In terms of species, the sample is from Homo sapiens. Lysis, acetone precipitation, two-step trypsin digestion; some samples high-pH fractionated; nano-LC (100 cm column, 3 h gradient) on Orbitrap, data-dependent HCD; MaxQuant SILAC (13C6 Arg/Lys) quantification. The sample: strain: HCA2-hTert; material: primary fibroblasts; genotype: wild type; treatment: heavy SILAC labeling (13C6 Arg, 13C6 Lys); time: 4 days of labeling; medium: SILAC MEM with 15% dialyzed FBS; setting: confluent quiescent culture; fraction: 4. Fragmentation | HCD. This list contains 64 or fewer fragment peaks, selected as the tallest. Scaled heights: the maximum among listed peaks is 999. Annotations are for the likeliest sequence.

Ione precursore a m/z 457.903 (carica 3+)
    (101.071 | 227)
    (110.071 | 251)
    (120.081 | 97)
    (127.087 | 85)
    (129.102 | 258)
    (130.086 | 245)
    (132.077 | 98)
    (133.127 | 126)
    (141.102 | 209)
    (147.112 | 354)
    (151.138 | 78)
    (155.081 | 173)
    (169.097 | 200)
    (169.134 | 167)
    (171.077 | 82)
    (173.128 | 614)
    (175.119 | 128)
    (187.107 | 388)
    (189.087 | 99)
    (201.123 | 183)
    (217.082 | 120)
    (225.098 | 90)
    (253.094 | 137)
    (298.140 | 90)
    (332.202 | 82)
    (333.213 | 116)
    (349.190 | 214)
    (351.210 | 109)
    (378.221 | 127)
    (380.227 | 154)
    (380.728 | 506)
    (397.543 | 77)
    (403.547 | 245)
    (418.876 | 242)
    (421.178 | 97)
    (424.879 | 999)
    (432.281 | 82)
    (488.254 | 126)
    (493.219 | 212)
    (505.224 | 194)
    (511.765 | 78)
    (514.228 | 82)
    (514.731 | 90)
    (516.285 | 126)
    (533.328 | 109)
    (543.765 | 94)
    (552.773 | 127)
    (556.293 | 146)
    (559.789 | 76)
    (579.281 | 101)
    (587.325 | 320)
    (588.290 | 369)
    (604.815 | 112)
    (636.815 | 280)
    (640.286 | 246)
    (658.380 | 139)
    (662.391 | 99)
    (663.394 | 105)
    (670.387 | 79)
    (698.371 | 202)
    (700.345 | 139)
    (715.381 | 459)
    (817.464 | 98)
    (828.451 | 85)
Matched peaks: y1 +K (147.112), y3 +SV (333.213), y4 +V (432.281), y5 +T (533.328), y6 +H (670.387), y8 +GT (828.451), y9++ +M(ox) (488.254), y10++ +E (552.773), y11++ +A (588.290), y12++ +P (636.815), y12+++ (424.879), y1-H2O (129.102), y1-NH3 (130.086), y10-H2O++ (543.765), y11-CH4SO++ (556.293), y11-H2O++ (579.281), y12-CH4SO++ (604.815), a2 (169.134), int PAE (298.140), Imm-H (110.071)
Candidates, best first: {"VPAEM(ox)GTHTVSVK": 0.99}
Modified residues: oxidation on M5
Molecular formula: C58H98N16O20S
Calculated monoisotopic mass: 1370.6864 Da
Bonds covered: 10 of 12
Protein match: Filamin-A (FLNA, P21333)
Taxon: Homo sapiens
Neutral mass: 1370.687 Da